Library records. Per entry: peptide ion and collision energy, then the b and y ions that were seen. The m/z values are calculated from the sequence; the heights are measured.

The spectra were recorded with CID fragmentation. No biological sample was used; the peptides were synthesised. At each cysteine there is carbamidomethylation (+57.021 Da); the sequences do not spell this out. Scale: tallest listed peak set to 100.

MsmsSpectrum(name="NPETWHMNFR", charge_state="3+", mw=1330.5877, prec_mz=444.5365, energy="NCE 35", mass_to_charge=[560.753,609.280,496.232,352.668,567.271,436.230,628.273,212.103,383.169,284.139,341.146,322.187,704.330,175.119,765.331,445.708,890.409,991.457,896.372,448.690], RelativeIntensity=[100,89,67,38,26,17,13,12,9,7,7,6,5,4,2,1,1,1,1,1], assignment=["y8++","y9++","y7++","y5++","y4","y3","b5","b2","b6++","y4++","b3","y2","y5","y1","b6","y6++","y6","y7","b7","b7++"])

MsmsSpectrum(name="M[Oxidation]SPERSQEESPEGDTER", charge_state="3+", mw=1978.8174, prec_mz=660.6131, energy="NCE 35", mass_to_charge=[873.382,803.353,402.180,589.243,545.727,890.385,577.258,445.696,1177.479,706.300,481.206,702.291,638.768,1090.447,235.075,405.209,1019.428,832.362,916.898,788.315,961.404,520.236,416.685,1148.470,617.271,760.335,637.770,574.739,903.360,730.802,704.303,510.217,461.170,304.162,824.856,682.284,838.839,352.655,332.127,353.654,203.108,289.132,1363.561,1403.574,309.139], RelativeIntensity=[100,90,79,77,33,30,25,23,19,14,13,11,10,10,8,7,7,6,5,5,4,4,4,3,3,3,3,3,3,2,2,2,1,1,1,1,1,1,1,1,1,1,1,1,1], assignment=["y15++","y7","y7++","b10++","b9++","y8","y5","y8++","b10","y6","b8++","b12++","y11++","b9","b2","y3","y9","b7","y16++","b14++","b8","y4","b7++","y10","b5","y13++","b11++","y10++","b16++","b13++","b6","y9++","b4","y2","y14++","y12++","b15++","b6++","b3","y6++","y3++","y5++","y12","b12","b5++"])

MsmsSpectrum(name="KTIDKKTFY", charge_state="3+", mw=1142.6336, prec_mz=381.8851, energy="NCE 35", mass_to_charge=[458.261,558.292,801.414,401.211,586.356,686.387,430.197,229.634,293.682,714.451,329.150,815.499,914.498], RelativeIntensity=[100,21,9,5,4,4,3,1,1,1,1,1,1], assignment=["b4","y4","y6","y6++","b5","y5","y3","b4++","b5++","b6","y2","b7","y7"])

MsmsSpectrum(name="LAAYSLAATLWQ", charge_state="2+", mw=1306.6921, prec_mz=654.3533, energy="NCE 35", mass_to_charge=[761.419,547.287,619.345,862.467,690.382,618.325,446.240,1161.630,975.551,689.362,333.156,419.229,889.478,506.261,802.446,1052.541,256.166,1123.578,1194.615,185.128], RelativeIntensity=[100,81,67,66,57,49,47,46,34,33,22,20,14,12,11,6,3,2,1,1], assignment=["b8","y4","b6","b9","b7","y5","y3","b11","b10","y6","y2","b4","y8","b5","y7","y9","b3","y10","y11","b2"])